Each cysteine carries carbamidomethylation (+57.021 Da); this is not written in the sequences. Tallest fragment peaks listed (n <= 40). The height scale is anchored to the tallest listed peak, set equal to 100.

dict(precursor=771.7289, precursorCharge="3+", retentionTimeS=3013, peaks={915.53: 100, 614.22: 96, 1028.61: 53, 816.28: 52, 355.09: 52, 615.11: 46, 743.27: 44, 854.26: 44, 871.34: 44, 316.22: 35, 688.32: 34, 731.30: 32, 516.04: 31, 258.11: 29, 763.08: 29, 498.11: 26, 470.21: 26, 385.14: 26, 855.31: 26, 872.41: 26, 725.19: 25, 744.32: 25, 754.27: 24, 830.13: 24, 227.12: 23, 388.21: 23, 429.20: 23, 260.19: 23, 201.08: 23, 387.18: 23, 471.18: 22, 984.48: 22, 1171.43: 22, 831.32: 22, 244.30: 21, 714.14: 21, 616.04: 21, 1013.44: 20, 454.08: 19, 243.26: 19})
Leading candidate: MENQEVVLSIDAIQEPEQIK
Confidence: probable, 90%
Modified residues: none; Calculated monoisotopic mass: 2312.1570 Da; Precursor error: +3.4 ppm; Share of listed intensity explained: 36%; Backbone bonds with an ion: 8 of 19; Observed mass: 2312.165 Da; Order not fixed by the main ion series: M1-V6, L8-A12, P16-E17, I19-K20
Fragment matches: y2 (260.19), y3 (388.21), y5 (614.22), y5 M+1 (615.11), b6-NH3 (714.14), y6-H2O (725.19), b6 (731.30), y6 (743.27), y6 M+1 (744.32), b7 (830.13), y7 (871.34), y7 M+1 (872.41), y8 (984.48), b9-NH3 (1013.44)

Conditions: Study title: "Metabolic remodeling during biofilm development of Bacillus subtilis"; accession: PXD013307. Sampled organism(s): Bacillus subtilis subsp. subtilis NCIB 3610 = ATCC 6051 = DSM 10. Sample details: strain: NCIB 3610; material: pellicle biofilm cells; time: 28 h. The proteins underwent trypsin digestion. The technique used to fragment the peptides was HCD. The fragment scans are low resolution (about ±0.5 m/z).